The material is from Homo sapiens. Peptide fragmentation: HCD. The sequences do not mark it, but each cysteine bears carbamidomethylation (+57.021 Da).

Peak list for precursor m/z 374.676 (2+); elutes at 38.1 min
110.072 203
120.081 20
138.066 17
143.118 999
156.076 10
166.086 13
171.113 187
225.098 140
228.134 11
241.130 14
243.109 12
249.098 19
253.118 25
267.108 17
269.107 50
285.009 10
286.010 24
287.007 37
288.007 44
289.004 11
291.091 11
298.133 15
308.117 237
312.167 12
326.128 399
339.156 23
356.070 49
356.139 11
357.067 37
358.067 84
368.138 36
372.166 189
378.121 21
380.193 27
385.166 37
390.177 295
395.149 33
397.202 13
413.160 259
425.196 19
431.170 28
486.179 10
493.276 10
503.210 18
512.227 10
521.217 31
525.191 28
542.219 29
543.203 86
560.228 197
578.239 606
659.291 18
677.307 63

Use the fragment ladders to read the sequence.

Precursor m/z 374.676, charge 2+, neutral mass 747.337 Da.

Reading from the C-terminal end, the y series starts at water plus a proton (19.018):
y1 166.086: +147.068 = F
y2 253.118: +87.032 = S
y3 390.177: +137.059 = H
y4 521.217: +131.040 = M
y5 578.239: +57.022 = G
y6 677.307: +99.068 = V
The gap from the last y ion to the whole peptide (MH+) is 71.04, which corresponds to A

b ladder, read from the N-terminal end, beginning with a proton (1.007):
b2 171.113: +170.106 = tentatively A + V, or G + L/I, order unknown
b3 228.134: +57.021 = G

The peptide AVGMHSF is the match, with a theoretical mass of 747.337 Da.

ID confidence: 0.99
Interpreted peaks: 110.072 [immonium H], 120.081 [immonium F], 143.118 [a2], 166.086 [y1], 171.113 [b2], 225.098 [int HS], 228.134 [b3], 253.118 [y2], 269.107 [int MH], 326.128 [int GMH], 339.156 [y6 2+], 356.139 [int MHS], 372.166 [y3-H2O], 390.177 [y3], 413.160 [int GMHS], 425.196 [int VGMH], 503.210 [y4-H2O], 521.217 [y4], 560.228 [y5-H2O], 578.239 [y5], 659.291 [y6-H2O], 677.307 [y6]